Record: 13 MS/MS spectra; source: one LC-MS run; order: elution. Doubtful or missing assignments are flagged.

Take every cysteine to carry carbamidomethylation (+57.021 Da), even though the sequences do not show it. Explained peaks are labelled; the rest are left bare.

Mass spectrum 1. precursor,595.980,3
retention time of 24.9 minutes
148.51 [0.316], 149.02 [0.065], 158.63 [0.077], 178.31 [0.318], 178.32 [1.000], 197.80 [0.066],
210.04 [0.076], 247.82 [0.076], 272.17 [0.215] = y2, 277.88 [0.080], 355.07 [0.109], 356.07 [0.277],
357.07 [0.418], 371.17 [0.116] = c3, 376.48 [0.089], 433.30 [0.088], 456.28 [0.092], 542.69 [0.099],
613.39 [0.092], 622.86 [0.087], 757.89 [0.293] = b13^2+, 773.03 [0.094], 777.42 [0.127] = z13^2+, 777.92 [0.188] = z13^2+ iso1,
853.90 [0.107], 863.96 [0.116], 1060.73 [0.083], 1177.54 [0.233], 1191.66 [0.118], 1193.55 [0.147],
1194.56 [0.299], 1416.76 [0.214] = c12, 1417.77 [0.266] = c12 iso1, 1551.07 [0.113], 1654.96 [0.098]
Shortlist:
1. ESHQESKPLIHLDPR: 90%
Molecular formula: C77H124N24O25
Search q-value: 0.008
Measured neutral mass: 1784.918 Da

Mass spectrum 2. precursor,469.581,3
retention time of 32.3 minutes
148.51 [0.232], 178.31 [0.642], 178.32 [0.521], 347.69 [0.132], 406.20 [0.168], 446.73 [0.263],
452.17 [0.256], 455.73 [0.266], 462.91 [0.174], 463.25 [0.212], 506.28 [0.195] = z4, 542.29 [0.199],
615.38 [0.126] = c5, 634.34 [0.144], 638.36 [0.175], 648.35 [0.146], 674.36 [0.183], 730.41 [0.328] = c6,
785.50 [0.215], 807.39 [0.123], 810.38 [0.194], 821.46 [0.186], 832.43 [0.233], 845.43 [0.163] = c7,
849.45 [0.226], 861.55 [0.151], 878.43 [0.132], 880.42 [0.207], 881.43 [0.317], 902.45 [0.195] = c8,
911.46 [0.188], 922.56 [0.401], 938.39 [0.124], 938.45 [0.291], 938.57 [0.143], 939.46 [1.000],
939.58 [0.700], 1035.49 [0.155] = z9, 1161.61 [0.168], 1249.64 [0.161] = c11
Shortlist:
1. VKQLEDDGYIAR: 90%
Molecular formula: C61H99N17O21
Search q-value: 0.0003
Measured neutral mass: 1405.721 Da

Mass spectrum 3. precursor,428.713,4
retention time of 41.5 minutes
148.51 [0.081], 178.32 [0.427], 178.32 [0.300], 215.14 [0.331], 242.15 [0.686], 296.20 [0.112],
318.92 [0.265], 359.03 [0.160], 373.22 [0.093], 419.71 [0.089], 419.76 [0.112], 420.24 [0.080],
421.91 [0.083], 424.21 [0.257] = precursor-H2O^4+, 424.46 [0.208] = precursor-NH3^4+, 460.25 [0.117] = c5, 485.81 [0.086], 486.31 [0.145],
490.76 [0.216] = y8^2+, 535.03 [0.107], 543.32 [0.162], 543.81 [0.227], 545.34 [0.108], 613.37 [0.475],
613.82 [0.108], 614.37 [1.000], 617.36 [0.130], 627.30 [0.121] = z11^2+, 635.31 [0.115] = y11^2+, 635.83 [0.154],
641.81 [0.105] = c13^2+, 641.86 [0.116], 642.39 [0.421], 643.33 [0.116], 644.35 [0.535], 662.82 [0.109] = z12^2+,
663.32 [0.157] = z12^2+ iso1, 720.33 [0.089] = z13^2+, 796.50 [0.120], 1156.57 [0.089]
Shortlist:
1. KGADADSSYVASLYHK: 90%
Molecular formula: C75H114N20O26
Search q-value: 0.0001
Measured neutral mass: 1710.823 Da

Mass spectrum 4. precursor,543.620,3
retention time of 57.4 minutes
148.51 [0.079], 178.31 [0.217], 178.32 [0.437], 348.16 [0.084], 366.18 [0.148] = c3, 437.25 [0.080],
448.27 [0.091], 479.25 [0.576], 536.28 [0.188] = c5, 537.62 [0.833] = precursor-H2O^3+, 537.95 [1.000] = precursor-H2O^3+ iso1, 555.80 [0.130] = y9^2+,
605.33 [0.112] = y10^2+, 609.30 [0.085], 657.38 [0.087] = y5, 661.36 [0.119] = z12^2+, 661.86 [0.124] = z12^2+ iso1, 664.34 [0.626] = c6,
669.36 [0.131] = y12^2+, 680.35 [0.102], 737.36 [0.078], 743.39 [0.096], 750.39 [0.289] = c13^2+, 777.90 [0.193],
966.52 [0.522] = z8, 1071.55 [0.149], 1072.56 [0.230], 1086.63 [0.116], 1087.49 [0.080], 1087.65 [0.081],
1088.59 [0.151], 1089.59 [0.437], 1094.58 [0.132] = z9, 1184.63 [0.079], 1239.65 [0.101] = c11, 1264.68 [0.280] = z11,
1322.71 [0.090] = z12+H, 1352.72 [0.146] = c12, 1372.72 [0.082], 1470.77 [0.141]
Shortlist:
1. QYGAVQEPVHILM[+15.9949]K: 99%
Molecular formula: C73H117N19O21S
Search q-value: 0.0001
Measured neutral mass: 1627.838 Da

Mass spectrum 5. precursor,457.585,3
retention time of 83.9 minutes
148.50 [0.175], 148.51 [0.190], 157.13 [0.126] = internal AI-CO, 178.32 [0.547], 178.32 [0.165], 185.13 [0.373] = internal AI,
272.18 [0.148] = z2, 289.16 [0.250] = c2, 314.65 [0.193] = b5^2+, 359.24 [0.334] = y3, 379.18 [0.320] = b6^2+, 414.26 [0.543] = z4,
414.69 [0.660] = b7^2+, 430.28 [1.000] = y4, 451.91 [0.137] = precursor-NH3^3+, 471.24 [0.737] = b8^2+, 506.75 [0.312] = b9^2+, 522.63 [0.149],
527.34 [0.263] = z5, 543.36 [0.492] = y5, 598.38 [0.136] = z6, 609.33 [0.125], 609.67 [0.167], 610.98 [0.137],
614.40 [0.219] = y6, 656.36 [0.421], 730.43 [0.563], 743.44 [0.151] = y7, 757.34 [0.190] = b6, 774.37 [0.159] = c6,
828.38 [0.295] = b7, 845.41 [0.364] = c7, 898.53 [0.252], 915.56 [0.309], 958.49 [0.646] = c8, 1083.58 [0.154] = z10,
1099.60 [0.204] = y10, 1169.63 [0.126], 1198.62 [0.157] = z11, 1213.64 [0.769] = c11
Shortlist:
1. RDDLQEAIAALR: 99%
Molecular formula: C57H99N19O20
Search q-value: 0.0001
Measured neutral mass: 1369.733 Da

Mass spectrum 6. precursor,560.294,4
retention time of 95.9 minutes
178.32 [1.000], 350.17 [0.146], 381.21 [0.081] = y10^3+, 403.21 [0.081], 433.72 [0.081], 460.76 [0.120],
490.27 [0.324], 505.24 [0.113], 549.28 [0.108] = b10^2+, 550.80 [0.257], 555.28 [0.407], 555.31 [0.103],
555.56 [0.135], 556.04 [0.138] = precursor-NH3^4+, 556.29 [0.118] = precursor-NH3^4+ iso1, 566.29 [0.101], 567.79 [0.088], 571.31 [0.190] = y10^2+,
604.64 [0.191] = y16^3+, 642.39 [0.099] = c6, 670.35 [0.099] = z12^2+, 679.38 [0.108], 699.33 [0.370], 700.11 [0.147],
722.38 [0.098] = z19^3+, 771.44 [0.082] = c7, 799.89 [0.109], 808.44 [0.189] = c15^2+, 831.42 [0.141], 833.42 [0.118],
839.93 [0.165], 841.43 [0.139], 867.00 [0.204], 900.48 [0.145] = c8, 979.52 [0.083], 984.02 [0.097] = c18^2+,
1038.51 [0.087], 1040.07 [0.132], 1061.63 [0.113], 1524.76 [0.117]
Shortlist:
1. GKLQPTEEDVFAAVIDVHNR: 90%
Molecular formula: C98H156N28O32
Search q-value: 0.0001
Measured neutral mass: 2237.147 Da

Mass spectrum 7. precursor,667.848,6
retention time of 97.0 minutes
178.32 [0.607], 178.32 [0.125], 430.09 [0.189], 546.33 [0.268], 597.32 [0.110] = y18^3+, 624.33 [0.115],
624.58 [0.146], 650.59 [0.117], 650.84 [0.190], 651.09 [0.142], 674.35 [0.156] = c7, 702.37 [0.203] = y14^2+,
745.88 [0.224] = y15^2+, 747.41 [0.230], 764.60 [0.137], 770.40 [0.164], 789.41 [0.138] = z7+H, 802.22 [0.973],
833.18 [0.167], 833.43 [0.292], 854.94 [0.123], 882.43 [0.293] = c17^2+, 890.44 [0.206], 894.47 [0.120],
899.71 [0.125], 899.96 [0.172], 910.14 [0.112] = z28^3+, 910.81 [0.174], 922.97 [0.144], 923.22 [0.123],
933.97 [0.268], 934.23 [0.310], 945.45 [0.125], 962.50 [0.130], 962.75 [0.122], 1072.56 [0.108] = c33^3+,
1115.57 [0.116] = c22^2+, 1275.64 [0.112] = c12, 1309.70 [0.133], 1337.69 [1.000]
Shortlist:
1. NAIDVGSRPYGQSAWSGKPGAIISVSPGAIGGFGANHHLR: 60%
Measured neutral mass: 4001.044 Da

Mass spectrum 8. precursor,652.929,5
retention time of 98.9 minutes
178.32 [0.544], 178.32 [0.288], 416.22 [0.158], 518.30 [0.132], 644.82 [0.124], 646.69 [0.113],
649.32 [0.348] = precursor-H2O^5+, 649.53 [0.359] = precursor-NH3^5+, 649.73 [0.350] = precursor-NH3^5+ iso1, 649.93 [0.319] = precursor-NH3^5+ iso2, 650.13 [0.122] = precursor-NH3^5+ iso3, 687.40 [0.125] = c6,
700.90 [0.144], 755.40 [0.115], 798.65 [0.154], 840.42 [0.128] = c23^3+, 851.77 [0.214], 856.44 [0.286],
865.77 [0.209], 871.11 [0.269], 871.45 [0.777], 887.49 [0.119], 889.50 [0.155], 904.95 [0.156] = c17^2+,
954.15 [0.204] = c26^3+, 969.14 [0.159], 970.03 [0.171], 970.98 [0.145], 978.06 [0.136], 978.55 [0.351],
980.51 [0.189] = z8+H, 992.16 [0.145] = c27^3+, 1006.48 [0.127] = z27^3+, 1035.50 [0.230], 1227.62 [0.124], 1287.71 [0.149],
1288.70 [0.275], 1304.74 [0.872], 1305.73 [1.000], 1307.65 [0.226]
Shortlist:
1. KVEIAESGDSSFIKGDQMELTHVLVENER: 90%
Molecular formula: C139H226N38O50S
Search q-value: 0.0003
Measured neutral mass: 3259.609 Da

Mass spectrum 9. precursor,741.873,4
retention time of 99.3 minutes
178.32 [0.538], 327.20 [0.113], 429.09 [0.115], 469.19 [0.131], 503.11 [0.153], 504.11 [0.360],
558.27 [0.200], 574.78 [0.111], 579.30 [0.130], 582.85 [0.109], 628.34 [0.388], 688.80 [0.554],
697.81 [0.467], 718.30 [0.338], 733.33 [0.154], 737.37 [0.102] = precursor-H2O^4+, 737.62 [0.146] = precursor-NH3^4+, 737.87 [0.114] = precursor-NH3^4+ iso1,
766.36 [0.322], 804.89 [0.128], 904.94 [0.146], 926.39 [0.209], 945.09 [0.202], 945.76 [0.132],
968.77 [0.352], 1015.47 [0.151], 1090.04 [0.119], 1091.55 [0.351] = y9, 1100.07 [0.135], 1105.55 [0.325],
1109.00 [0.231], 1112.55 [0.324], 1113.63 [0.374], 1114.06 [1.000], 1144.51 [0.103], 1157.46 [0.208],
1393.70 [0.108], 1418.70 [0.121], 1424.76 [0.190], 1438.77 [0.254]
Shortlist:
1. YLPNGNAVTNLSLATSEQWTDKQTGQK: 60%
Measured neutral mass: 2963.463 Da
Another precursor seems to contribute: NLVCACPSIESYA [z=2] - 327.20 b3 | 469.19 y4 | 558.27 b5 | 718.30 b6 | 766.36 y7 | 926.39 y8 | 1015.47 b9 | 1144.51 b10 | 1157.46 y10

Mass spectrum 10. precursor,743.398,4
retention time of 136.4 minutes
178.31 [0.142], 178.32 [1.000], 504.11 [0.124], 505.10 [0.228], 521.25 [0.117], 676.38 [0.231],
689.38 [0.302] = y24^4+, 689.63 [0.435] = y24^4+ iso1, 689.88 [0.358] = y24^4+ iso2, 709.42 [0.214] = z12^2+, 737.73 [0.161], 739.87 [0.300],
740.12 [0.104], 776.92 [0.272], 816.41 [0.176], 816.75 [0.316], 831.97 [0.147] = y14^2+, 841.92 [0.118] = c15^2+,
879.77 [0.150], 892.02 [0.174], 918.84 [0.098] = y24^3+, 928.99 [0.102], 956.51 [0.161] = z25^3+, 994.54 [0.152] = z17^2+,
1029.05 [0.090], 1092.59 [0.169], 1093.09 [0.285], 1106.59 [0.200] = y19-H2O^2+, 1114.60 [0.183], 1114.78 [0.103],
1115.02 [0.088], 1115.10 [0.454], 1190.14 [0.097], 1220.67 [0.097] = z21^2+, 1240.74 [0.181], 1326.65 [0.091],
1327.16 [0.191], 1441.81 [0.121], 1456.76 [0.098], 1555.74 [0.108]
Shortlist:
1. SEPNSLLPENLNDNKIINQLIDLHAR: 90%
Molecular formula: C128H212N38O43
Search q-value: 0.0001
Measured neutral mass: 2969.563 Da

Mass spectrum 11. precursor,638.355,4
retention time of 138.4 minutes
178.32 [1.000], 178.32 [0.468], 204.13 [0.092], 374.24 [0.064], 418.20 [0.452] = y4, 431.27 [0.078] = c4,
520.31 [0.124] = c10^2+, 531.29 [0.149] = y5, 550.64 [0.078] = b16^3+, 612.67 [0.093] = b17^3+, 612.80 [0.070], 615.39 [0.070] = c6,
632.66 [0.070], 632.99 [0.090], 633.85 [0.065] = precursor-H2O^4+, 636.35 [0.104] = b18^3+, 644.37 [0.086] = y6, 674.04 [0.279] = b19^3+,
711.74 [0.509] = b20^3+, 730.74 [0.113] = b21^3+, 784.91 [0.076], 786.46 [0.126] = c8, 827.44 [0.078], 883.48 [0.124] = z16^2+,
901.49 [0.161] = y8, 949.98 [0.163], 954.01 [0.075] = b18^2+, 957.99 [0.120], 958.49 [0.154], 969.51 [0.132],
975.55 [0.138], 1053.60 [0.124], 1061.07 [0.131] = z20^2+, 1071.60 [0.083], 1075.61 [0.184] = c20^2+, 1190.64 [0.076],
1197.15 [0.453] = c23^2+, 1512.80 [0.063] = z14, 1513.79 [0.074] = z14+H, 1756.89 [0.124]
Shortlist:
1. RGLSLANGRPDLQASLWALIGDAR: 90%
Molecular formula: C111H184N36O33
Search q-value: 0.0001
Measured neutral mass: 2549.391 Da

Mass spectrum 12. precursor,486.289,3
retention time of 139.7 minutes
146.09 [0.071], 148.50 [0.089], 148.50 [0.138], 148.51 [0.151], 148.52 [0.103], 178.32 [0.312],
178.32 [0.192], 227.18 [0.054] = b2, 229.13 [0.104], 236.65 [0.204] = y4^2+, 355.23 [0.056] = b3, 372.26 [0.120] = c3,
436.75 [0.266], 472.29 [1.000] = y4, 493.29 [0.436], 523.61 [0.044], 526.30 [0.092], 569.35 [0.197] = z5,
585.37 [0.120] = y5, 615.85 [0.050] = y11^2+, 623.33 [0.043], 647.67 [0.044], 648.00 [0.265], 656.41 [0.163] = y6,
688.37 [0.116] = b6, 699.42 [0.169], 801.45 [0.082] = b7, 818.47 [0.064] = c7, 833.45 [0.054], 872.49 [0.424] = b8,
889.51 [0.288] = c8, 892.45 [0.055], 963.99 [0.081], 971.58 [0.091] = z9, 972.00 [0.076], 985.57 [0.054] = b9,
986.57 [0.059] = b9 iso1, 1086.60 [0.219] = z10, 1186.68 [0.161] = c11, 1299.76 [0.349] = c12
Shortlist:
1. LIQDFALALPSLR: 99%
Molecular formula: C68H113N17O18
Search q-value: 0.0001
Measured neutral mass: 1455.845 Da

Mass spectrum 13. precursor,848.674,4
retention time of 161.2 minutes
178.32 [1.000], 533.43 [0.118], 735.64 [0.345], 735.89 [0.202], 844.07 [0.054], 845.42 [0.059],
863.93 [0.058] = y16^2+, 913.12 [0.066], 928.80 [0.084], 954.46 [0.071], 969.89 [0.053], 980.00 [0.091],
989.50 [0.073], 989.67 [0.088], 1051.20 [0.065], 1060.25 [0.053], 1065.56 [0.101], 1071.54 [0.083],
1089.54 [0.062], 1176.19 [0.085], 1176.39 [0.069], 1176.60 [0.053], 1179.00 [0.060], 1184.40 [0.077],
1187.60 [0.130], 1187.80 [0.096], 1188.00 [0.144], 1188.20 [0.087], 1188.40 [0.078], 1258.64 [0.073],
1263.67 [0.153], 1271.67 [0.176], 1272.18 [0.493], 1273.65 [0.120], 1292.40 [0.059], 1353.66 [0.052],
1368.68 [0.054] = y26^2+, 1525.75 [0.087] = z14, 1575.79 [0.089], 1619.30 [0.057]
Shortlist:
1. LNWLEPGDIEEALNAANAIGDDRLQQQGQGR: 60%
Measured neutral mass: 3390.667 Da

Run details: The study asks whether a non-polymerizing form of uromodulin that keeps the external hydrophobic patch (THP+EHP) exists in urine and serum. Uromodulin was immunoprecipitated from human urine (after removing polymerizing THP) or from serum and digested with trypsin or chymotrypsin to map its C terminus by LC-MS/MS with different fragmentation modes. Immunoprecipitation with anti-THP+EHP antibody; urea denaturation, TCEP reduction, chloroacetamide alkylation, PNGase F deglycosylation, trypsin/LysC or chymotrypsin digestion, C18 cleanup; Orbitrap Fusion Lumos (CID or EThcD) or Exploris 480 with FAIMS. The protease here was trypsin. Fragmented using EThcD.